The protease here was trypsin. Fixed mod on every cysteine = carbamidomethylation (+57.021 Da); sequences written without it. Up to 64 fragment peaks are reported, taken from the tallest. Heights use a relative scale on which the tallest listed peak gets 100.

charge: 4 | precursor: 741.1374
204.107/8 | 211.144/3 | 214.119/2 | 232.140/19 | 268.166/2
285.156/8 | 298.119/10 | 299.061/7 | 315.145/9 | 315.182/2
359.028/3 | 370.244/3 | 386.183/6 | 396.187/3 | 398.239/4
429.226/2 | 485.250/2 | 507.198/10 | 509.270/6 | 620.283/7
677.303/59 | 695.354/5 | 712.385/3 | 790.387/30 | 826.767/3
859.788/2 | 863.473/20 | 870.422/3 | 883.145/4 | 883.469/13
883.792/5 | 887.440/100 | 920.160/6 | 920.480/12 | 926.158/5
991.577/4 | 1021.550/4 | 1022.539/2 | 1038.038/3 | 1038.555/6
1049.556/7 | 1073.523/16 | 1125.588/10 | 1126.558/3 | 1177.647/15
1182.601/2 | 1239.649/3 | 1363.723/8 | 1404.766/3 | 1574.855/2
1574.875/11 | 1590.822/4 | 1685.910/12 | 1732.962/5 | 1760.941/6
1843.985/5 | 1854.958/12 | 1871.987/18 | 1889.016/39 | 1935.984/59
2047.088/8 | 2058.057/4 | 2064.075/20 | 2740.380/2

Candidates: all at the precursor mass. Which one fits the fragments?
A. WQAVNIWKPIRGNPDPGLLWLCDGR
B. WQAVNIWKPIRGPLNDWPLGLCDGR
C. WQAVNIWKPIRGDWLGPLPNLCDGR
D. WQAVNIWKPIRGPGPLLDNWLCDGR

B
Count the b and y ions that match: 11 for A, 14 for B, 11 for C and 11 for D.

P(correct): 99%
Peak annotations: 211.144 (PI internal), 214.119 (VN internal), 232.140 (y2), 268.166 (GPL internal), 285.156 (AVN internal), 298.119 (b2-17), 315.145 (b2), 315.182 (WK internal), 386.183 (b3), 398.239 (AVNI internal), 485.250 (b4), 507.198 (y4), 620.283 (y5), 677.303 (y6), 695.354 (b6-17), 790.387 (y7), 870.422 (y8-17), 887.440 (y8), 1073.523 (y9), 1125.588 (y19^2+), 1871.987 (b16-17), 1889.016 (b16), 1935.984 (y17), 2058.057 (b17-17), 2064.075 (y18)